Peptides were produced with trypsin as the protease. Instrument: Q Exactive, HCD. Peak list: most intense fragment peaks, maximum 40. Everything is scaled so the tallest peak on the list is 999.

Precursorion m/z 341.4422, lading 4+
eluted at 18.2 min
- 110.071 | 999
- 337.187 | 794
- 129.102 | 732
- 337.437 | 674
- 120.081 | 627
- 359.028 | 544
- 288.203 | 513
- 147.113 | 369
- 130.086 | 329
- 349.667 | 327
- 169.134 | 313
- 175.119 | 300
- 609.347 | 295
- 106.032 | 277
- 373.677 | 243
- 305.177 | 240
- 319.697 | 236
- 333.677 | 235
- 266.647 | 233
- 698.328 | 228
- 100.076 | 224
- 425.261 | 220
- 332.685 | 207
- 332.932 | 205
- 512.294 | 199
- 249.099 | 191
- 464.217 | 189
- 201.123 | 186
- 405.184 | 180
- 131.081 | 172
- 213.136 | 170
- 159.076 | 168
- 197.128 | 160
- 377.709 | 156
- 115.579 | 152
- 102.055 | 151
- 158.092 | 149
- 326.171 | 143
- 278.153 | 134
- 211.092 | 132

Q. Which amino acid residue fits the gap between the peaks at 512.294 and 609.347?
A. Difference 97.053, in line with proline (P) (residue mass 97.053).

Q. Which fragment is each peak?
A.
175.12: y1 +R
288.20: y2 +I
425.26: y3 +H
213.14: y3^2
512.29: y4 +S
609.35: y5 +P
305.18: y5^2
377.71: b6^2
158.09: y1-17
333.68: b5-17^2
337.19: p-17^4
110.07: H immonium
120.08: F immonium
337.44: p-17^4 iso1

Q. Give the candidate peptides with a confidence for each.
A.
1) KRHFNAPSHIR (99%)

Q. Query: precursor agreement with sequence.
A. Calculation gives m/z 341.4430, hence an error of -2.3 ppm.

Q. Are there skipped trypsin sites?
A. 2 left uncut: after K1 and R2.